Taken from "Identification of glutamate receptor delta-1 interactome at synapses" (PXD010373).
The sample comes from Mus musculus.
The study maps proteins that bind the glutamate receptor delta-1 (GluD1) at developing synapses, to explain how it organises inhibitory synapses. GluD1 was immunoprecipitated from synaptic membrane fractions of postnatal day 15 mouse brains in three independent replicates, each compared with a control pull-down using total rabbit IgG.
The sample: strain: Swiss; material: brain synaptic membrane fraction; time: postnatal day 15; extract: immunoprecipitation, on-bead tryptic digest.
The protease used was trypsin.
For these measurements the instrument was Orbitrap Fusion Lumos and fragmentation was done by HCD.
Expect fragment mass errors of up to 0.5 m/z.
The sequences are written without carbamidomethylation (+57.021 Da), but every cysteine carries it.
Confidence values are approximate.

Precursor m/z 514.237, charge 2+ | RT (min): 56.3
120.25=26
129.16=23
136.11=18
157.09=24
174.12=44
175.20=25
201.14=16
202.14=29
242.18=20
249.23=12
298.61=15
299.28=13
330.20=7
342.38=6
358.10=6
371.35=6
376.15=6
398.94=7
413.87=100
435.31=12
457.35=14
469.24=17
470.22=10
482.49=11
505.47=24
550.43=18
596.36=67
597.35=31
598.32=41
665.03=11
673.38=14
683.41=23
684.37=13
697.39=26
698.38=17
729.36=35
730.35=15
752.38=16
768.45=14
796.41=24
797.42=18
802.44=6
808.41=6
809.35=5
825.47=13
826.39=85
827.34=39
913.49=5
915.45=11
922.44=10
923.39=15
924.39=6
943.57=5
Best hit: NSPMEFFR [99%]
PTMs: none; Elemental formula: C46H66N12O13S; Bond coverage: 5 of 7; Taxon: Mus musculus; Precursor neutral mass: 1026.459 Da
Identified fragments:
469.24 y3
598.32 y4
729.36 y5
826.39 y6
413.87 y6++
913.49 y7
457.35 y7++
202.14 b2
299.28 b3
157.09 y1-H2O
808.41 y6-H2O
174.12 a2
505.47 precursor-H2O++
120.25 imm(F)
730.35 y5 isotope
827.34 y6 isotope